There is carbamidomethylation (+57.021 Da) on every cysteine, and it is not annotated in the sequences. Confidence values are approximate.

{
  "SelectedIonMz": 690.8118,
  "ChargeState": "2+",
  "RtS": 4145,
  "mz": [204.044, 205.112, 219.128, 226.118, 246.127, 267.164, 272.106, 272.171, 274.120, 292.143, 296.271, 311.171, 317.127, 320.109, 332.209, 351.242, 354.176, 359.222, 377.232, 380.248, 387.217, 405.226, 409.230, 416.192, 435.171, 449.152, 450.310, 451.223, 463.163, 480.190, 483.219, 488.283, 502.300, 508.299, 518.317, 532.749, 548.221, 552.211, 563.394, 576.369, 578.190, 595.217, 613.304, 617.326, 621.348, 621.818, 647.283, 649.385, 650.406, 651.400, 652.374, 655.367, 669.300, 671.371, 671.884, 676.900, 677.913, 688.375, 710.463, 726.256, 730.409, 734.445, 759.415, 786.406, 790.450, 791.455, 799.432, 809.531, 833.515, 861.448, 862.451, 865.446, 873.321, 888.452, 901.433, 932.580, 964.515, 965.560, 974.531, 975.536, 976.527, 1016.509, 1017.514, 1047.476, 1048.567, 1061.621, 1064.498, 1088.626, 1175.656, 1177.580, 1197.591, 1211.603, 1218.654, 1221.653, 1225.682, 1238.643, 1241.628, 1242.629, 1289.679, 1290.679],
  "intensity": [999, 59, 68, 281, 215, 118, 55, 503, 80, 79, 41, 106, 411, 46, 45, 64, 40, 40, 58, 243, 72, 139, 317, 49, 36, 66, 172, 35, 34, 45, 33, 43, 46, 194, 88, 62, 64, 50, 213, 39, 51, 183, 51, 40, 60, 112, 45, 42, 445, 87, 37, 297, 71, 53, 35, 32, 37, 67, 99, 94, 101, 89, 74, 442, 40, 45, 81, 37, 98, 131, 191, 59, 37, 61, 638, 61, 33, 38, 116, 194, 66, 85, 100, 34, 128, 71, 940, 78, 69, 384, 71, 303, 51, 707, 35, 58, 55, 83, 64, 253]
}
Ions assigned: 204.044 (b1+) | 272.171 (y2+) | 317.127 (b2+) | 409.230 (y3+) | 451.223 (y7++) | 480.190 (b3+) | 508.299 (y4+) | 532.749 (y8++) | 595.217 (b4+) | 655.367 (y5+) | 726.256 (b5+) | 786.406 (y6+) | 873.321 (b6+) | 901.433 (y7+) | 1047.476 (y8-NH3+) | 1064.498 (y8+) | 1177.580 (y9+)
Assignment: (+43.01)-CIYDMFVHPR
Assignment confidence: 99%
Mods: carbamylation on the N-terminus | Molecular formula: C61H89N17O16S2 | Calculated mass: 1379.6115 Da | Precursor error: -1.7 ppm | Bond coverage: 8 of 9 | From protein: Histone-lysine N-methyltransferase SETD7 (SETD7, Q8WTS6) | Residues: 303-312 | Taxon: Homo sapiens | Stretches of unproven order: P9-R10

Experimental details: This sample is of Homo sapiens origin. Experimental condition: strain: BT-474; material: cultured breast cancer cells; extract: full proteome, hydrophilic strong anion exchange fractionation; fraction: 13. Fragmented using HCD.